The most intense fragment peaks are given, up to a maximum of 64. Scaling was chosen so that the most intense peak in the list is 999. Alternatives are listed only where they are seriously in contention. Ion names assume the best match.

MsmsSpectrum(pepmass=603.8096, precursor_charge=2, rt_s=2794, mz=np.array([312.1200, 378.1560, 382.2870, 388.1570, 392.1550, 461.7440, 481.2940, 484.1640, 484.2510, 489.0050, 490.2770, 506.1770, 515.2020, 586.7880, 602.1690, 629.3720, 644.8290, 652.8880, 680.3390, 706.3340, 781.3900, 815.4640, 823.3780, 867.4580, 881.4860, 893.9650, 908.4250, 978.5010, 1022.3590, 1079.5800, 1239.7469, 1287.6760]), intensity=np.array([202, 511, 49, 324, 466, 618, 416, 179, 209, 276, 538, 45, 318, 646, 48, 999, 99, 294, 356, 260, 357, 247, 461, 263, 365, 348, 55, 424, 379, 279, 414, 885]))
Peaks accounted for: 629.3720 = y5 | 815.4640 = y6 +W | 978.5010 = y7 +Y | 392.1550 = b3 +NNY
Top candidate: NNYWPIPFR (prob. 0.90)
Modifications: none | Formula: C59H79N15O13 | Mass error: +5.4 ppm | Intensity explained: 19% | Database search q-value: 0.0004 | Protein: Starch-binding associating with outer membrane (SAMN05444388_11444, A0A1M5ULH3) | Position in protein: 619-627 | Protein's organism: Flavobacterium johnsoniae | Measured neutral mass: 1205.605 Da | Order not shown by the fragments: P5-R9

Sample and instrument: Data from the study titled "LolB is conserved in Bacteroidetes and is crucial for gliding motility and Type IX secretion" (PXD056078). The sample was obtained from Flavobacterium johnsoniae. The protease here was trypsin. The instrument was timsTOF Pro.